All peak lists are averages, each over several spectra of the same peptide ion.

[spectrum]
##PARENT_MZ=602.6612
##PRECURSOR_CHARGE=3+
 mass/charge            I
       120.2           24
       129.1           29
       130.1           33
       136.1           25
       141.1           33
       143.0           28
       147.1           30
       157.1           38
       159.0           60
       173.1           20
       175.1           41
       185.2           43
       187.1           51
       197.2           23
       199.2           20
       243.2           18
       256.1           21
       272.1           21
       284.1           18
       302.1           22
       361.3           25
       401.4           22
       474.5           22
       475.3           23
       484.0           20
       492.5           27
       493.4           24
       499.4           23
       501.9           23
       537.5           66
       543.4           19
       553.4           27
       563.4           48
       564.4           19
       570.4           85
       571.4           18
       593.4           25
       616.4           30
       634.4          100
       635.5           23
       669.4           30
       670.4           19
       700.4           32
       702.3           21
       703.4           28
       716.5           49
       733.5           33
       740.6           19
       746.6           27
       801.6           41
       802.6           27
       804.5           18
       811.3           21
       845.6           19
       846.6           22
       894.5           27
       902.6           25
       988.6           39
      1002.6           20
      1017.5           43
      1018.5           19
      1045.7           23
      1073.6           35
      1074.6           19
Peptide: VRPTVFTSNAVAAAM[Oxidation]VR (99%)
Modifications: oxidation on M15
Formula: C78H132N24O23S
Theoretical neutral mass: 1804.9618 Da
Stretches of unproven order: V1-V5, S8-N9, A13-V16
Fragment ions:
y1 175.1
y5 563.4
y6 634.4
y7 733.5
y8 804.5
b5 553.4
b6 700.4
b7 801.6
b7^2 401.4
b9 1002.6
b9^2 501.9
b10 1073.6
b10^2 537.5
y1-18 157.1
y4-17 475.3
b2 or y2-18 256.1
F immonium 120.2
y5 iso1 564.4
y6 iso1 635.5
b7 iso1 802.6
b10 iso1 1074.6

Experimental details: Derived from Zea mays. Fragment ions were generated by HCD. Fragment masses are of low resolution, good to about 0.5 m/z.